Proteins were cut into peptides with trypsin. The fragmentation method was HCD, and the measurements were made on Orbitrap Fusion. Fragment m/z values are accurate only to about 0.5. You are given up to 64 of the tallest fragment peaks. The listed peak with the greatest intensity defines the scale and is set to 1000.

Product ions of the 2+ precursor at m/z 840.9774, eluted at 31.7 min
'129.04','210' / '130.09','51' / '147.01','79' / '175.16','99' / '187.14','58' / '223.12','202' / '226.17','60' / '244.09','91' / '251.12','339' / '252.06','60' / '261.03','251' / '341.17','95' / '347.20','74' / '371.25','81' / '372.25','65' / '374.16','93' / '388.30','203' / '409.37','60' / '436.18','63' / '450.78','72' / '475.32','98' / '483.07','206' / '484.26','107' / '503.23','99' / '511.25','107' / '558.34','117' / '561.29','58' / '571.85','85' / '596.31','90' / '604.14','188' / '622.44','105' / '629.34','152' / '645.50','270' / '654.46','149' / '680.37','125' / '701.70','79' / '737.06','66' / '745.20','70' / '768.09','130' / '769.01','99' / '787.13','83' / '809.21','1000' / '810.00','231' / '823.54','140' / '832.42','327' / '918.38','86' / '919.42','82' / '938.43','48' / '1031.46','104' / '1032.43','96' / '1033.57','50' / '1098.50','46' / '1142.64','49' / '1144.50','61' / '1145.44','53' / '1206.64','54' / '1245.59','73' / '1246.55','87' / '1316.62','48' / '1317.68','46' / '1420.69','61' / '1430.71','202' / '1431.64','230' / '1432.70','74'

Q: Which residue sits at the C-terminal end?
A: K, that is, lysine.

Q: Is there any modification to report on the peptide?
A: Yes. Present: oxidation on M8.

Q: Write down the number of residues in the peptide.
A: A total of 14 residues.

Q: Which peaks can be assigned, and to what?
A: 147.01 (y1 +K); 261.03 (y2 +N); 374.16 (y3 +I); 475.32 (y4 +T); 604.14 (y5 +E); 371.25 (b3 +TIR); 680.37 (b6 +IPV); 409.37 (b7++ +H); 1206.64 (b10 +M[Oxidation]IE); 654.46 (b11++ +T); 1420.69 (b12 +I); 768.09 (b13++ +N); 129.04 (y1-H2O); 244.09 (y2-NH3); 187.14 (a2)

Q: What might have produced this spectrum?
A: TIRIPVHM[Oxidation]IETINK
P(correct): 99%
Could also be: none found

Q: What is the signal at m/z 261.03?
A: m/z 261.03: y2, the last 2 residues (NK), charge 1+.

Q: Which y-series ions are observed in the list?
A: y1, y2, y3, y4 and y5.